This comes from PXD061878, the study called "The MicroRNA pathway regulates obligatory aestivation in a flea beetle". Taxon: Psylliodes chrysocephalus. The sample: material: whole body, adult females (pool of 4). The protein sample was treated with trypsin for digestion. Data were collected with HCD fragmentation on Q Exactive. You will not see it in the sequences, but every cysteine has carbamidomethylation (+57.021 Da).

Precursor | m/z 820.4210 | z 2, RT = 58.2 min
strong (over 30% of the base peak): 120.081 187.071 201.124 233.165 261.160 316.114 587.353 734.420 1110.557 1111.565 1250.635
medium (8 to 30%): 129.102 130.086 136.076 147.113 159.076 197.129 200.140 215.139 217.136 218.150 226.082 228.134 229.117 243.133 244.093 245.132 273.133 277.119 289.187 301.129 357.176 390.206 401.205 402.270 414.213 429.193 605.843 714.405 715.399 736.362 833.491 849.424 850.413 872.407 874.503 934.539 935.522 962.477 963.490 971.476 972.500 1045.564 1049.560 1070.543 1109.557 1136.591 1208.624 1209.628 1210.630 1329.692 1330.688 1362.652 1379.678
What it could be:
#1 LFENSDTVFGQIAAK (99%)
Mods: none; Elemental formula: C74H114N18O24; Theoretical neutral mass: 1638.8253 Da; Precursor mass error: +1.3 ppm; Share of listed intensity explained: 53%; From protein: Uncharacterized protein (PSYICH_LOCUS5812, A0A9P0CUI4); Protein positions: 1158-1172; Observed mass: 1638.827 Da; Residues whose order the peaks leave open: L1-F2, G10-Q11
Peaks accounted for:
- y(1), 147.113
- y(2), 218.150
- y(3), 289.187
- y(4), 402.270
- y(6), 587.353
- y(7), 734.420
- y(8), 833.491
- y(9), 934.539
- y(10), 1049.560
- y(11), 1136.591
- y(12), 1250.635
- y(13), 1379.678
- b(2), 261.160
- b(3), 390.206
- y(1)-H2O, 129.102
- y(1)-NH3, 130.086
- y(2)-H2O, 200.140
- y(2)-NH3, 201.124
- y(13)-NH3, 1362.652
- a(2), 233.165
- int(EN-H2O), 226.082
- int(EN), 244.093
- int(FE), 277.119
- immonium F, 120.081